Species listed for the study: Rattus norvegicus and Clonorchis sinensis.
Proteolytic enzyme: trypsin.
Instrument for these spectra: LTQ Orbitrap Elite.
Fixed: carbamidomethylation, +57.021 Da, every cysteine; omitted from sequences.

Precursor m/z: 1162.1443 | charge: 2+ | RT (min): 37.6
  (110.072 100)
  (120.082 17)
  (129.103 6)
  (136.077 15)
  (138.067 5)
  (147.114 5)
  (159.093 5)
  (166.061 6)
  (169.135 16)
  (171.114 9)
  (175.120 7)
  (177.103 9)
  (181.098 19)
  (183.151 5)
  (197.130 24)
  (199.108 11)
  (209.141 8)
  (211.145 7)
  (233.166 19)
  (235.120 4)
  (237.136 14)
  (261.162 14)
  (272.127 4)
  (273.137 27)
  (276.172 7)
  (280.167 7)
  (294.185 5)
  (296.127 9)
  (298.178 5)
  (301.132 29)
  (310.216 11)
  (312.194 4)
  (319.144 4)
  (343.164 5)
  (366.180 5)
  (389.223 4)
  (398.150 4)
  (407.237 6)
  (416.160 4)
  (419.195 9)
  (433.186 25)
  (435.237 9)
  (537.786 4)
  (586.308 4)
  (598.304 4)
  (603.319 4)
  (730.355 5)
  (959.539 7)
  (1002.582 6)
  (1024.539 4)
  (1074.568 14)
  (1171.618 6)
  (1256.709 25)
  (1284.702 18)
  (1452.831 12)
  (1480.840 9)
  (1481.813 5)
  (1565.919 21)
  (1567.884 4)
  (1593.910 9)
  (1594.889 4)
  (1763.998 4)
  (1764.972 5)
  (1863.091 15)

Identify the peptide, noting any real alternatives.
IFAGVDVTRDPIPVLPTVHYN (0.99)

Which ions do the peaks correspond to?
H immonium at 110.072 | F immonium at 120.082 | Y immonium at 136.077 | int PV-CO at 169.135 | int PT-CO at 171.114 | int PT-H2O at 181.098 | int PI-CO at 183.151 | int PV at 197.130 | int PT at 199.108 | int VH-CO at 209.141 | int PI at 211.145 | a2 at 233.166 | int VH at 237.136 | b2 at 261.162 | int GVD at 272.127 | int HY-CO at 273.137 | int PTV-H2O at 280.167 | int LPT-H2O at 294.185 | y2 at 296.127 | int PTV at 298.178 | int HY at 301.132 | int IPV at 310.216 | int LPT at 312.194 | int AGVD at 343.164 | b4 at 389.223 | y3-NH3 at 416.160 | y3 at 433.186 | int PTVH at 435.237 | b10²⁺ at 537.786 | b11²⁺ at 586.308 | int PTVHY at 598.304 | b6 at 603.319 | y6 at 730.355 | b9 at 959.539 | b10 at 1074.568 | b11 at 1171.618 | a12 at 1256.709 | b12 at 1284.702 | a14 at 1452.831 | b14 at 1480.840 | a15 at 1565.919 | b15 at 1593.910

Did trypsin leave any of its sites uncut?
1; cleavage was missed after R9.